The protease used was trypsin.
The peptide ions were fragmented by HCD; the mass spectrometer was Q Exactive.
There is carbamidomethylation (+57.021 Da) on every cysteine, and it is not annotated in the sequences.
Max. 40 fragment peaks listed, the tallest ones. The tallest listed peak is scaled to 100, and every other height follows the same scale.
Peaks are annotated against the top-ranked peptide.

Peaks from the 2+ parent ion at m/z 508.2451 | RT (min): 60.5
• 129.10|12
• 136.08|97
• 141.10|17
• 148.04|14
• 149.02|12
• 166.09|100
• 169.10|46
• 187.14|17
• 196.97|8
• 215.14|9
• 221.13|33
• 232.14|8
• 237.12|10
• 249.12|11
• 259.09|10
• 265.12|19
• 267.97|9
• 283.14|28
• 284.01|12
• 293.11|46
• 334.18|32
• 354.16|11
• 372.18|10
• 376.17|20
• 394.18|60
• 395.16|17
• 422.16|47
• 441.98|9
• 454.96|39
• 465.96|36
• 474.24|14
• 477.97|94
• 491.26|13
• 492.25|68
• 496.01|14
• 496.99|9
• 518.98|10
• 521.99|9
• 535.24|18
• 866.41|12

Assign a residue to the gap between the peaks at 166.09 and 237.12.
The gap equals 71.03 and corresponds to alanine (A), which has a residue mass of 71.04.

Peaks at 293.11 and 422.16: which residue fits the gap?
The residue mass of glutamate (E) is 129.04, which matches the gap of 129.05.

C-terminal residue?
F (phenylalanine).

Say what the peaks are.
ion	m/z
imm. Y	136.08
y1	166.09
y2	237.12
a2	265.12
b2	293.11
y3	334.18
internal-EEL-H2O	354.16
internal-EEL	372.18
b3	422.16
b4	535.24

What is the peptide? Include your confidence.
YEELFPAF (99%)

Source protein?
Alpha-soluble NSF attachment protein (NAPA, P54920), residues 228 to 235.

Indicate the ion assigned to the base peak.
The peak at m/z 166.09 is assigned to y1, which represents the last residue (F), charge 1+.

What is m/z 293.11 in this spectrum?
m/z 293.11 is b2: the first 2 residues (YE), charge 1+.